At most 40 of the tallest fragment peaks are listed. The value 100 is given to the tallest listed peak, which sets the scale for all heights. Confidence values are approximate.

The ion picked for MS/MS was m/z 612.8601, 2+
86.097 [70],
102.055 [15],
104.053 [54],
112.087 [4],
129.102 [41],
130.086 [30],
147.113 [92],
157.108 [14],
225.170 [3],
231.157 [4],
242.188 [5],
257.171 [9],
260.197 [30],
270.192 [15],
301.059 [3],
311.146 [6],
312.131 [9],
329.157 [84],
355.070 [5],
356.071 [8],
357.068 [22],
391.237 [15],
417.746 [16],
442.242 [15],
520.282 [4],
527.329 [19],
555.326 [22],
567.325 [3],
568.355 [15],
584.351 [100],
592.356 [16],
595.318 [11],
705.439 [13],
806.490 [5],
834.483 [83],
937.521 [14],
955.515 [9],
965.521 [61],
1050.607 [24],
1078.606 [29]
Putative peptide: RLPGPALEMLK (confidence 0.99)
Mods: none
Formula: C55H97N15O14S
Calculated monoisotopic mass: 1223.7060 Da
Mass error: -0.3 ppm
Explained intensity: 64%
Bonds covered: 6 of 10
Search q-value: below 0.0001
Protein match: Glyoxylate reductase (gyaR, A0A060HI62)
Species: Nitrososphaera viennensis
Neutral mass: 1223.706 Da
Order taken from the database: R1-L2, P3-A6
What each peak is: {"147.113": "y1+", "834.483": "b8+", "86.097": "immonium L/I", "965.521": "b9+", "104.053": "immonium M", "129.102": "y1-H2O+", "130.086": "y1-NH3+", "260.197": "y2+", "1078.606": "b10+", "1050.607": "y10-H2O+", "592.356": "b6+", "417.746": "b8++", "391.237": "y3+", "270.192": "b2+", "102.055": "immonium E", "937.521": "y9-H2O+", "705.439": "b7+", "806.490": "a8+", "242.188": "y2-H2O+", "112.087": "immonium R-NH3", "520.282": "y4+"}

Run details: The sample under study is from Nitrososphaera viennensis EN76. Sample conditions: strain: EN76; material: cells; treatment: copper limitation (TETA chelator); time: 13 days; extract: TRIzol protein extract. Proteolysis: trypsin. Acquisition was done on Q Exactive Plus. Processing: isotope clusters collapsed and converted to charge 1; other peaks left as measured.